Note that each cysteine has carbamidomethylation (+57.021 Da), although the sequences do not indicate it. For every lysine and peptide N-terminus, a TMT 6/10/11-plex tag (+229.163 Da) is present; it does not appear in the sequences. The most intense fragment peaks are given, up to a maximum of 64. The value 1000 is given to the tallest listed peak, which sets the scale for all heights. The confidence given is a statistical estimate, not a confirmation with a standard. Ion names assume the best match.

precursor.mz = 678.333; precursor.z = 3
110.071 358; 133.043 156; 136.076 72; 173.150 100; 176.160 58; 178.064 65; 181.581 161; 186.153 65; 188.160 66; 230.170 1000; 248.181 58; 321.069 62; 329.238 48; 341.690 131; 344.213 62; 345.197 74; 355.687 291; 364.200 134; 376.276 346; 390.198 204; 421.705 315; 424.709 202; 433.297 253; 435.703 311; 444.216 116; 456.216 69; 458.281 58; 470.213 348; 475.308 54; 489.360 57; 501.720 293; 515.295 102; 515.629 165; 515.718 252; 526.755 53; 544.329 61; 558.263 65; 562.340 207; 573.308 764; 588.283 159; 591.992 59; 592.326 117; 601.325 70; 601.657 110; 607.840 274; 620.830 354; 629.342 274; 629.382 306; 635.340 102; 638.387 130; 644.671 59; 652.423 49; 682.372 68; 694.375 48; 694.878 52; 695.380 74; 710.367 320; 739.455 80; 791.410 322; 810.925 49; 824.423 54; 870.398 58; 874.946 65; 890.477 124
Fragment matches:
m/z 376.276: y1 +K
m/z 433.297: y2 +G
m/z 562.340: y3 +E
m/z 791.410: y5 +ND
m/z 890.477: y6 +V
m/z 345.197: b1 +D
m/z 458.281: b2 +L
m/z 573.308: b3 +D
m/z 710.367: b4 +H
m/z 355.687: b4^2
m/z 870.398: b5 +C
m/z 435.703: b5^2
m/z 515.718: b6^2 +C
m/z 544.329: y3-H2O
m/z 682.372: a4
m/z 110.071: imm(H)
m/z 133.043: imm(C(cam))
m/z 230.170: intact tag
Top candidate: DLDHCCLVNDEGK
Certainty: 0.99
Close rivals: none
Modifications: only the fixed ones
Calculated monoisotopic mass: 2031.9760 Da
Matched intensity: 47%
Cleavages seen: 11 of 12
From protein: Hypoxanthine phosphoribosyltransferase (PF3D7_1012400, Q8IJS1)
Protein positions: 211-223
Organism: Plasmodium falciparum
Residues the ladder does not order: N9-D10

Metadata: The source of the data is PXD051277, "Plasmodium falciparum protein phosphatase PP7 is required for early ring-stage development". The sample derives from Plasmodium falciparum 3D7. Recorded for this sample: strain: 3D7 DiCre PP7-HA:loxP; material: schizonts (saponin-lysed parasite pellet); medium: RPMI 1640 with Albumax II in human erythrocytes; extract: SMOAC phosphopeptide enrichment, basic reversed-phase fractionation; tmt channels: vehicle (DMSO) vs rapamycin-induced PP7 disruption, 5 each; fraction: fraction 4. The protease used was trypsin. Fragmentation by HCD; spectra measured on Orbitrap Eclipse.